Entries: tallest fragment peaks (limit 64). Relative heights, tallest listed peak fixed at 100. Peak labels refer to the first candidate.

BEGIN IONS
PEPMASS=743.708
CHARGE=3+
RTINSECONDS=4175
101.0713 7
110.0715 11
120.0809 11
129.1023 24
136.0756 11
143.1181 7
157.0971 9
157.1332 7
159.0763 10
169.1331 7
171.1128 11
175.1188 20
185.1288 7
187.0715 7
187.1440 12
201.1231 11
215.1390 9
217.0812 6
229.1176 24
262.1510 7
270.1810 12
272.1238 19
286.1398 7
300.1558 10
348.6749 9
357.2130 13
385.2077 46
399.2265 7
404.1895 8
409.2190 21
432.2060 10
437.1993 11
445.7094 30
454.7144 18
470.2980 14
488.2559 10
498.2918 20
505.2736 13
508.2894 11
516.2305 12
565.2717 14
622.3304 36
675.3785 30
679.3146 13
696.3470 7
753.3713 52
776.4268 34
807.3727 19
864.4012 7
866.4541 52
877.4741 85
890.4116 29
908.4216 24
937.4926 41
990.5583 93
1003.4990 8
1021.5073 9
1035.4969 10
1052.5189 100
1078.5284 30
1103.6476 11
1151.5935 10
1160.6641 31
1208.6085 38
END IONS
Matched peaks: imm. Q (101.0713), imm. H (110.0715), imm. F (120.0809), int(GV-CO) (129.1023), int(IG-CO) (143.1181), int(GV) (157.0971), a2 (157.1332), int(AD-CO) (159.0763), int(IG) (171.1128), y1 (175.1188), b2 (185.1288), int(AD) (187.0715), int(TI-CO) (187.1440), int(TI) (215.1390), y2 (262.1510), int(IGV) (270.1810), int(GVN[Deamidated]) (272.1238), int(VN[Deamidated]A) (286.1398), b3 (300.1558), int(IGVN[Deamidated]) (385.2077), int(VN[Deamidated]AL) (399.2265), b7^2+ (404.1895), y3 (409.2190), b8-H2O^2+ (445.7094), b8^2+ (454.7144), y4 (508.2894), b5 (565.2717), y5 (622.3304), b6 (679.3146), y6 (753.3713), b7 (807.3727), y7 (866.4541), b8-H2O (890.4116), b8 (908.4216), y8 (937.4926), b9-H2O (1003.4990), b9 (1021.5073), y9-NH3 (1035.4969), y9 (1052.5189), b10 (1078.5284), y10 (1151.5935), y11 (1208.6085)
Peptide: LADHQNQTIGVN[Deamidated]ALMNVFSR 99%
Molecular formula: C95H153N29O31S | Calculated monoisotopic mass: 2228.1008 Da | Explained intensity: 64% | Bonds covered: 17 of 19 | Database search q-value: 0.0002 | Source protein: Aluminum tubes, isoform G (alt, Q960Y8) | Position in protein: 293-312 | Species: Drosophila melanogaster | Order not shown by the fragments: L1-A2, H4-Q5

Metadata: Taxonomy: Drosophila melanogaster. Proteolysis: trypsin. Fragment spectra were generated by HCD and measured on Q Exactive.